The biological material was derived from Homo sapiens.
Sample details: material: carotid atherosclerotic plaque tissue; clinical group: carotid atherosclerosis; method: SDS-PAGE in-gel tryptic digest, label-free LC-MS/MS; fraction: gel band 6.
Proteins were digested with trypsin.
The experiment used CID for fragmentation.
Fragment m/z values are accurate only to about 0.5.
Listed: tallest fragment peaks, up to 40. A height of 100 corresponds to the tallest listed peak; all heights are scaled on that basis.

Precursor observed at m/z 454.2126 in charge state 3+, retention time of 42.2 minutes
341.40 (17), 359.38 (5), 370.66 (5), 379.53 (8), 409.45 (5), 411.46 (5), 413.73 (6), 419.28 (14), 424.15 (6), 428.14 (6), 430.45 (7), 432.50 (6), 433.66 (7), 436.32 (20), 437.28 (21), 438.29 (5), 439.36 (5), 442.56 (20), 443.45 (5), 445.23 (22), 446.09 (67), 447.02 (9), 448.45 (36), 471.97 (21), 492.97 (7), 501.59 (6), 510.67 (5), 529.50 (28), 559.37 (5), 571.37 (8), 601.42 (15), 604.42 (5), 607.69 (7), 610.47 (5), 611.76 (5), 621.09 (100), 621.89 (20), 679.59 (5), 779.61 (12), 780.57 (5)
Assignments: b_7 2+ 446.09, parent-H2O 3+ 448.45, y_9 2+ 529.50, b_7-H2O 2+ 437.28, y_8 2+ 471.97, y_3 341.40, b_3 419.28, y_5 571.37, y_6 2+ 379.53, b_9 2+ 559.37, b_5 604.42
Best match: C[+71.0371]EDGKWTEPPK, more likely than not, 75%
Precursor neutral mass: 1359.616 Da